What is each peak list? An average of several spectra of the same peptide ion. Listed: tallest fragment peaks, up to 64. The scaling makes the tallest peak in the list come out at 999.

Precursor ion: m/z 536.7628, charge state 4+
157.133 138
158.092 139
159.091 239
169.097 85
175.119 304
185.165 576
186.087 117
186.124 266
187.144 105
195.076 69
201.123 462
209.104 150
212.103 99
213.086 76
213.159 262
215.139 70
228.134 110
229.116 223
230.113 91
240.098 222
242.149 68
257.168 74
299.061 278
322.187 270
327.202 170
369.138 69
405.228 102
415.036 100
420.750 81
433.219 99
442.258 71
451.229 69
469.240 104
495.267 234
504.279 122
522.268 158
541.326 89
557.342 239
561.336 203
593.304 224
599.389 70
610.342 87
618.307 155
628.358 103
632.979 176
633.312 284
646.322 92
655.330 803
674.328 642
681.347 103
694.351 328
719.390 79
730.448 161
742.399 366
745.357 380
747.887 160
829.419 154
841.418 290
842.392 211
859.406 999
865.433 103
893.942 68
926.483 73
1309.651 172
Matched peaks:
175.119 → y1 +R
322.187 → y2 +F
451.229 → y3 +E
522.268 → y4 +A
593.304 → y5 +A
694.351 → y6 +T
841.418 → y7 +F
229.116 → b2 +VE
158.092 → y1-NH3
433.219 → y3-H2O
201.123 → a2
Putative peptide: VEQEYGKPGEK(cm)FTAAEFR (confidence 90%)
Bond coverage: 8 of 17
Source protein: Isoleucine--tRNA ligase (ileS, P00956)
Location: 106-123
Species: Escherichia coli
Order taken from the database: V1-E2, Q3-K11

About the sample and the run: The biological source of the sample is Escherichia coli. Fragmentation was carried out by HCD.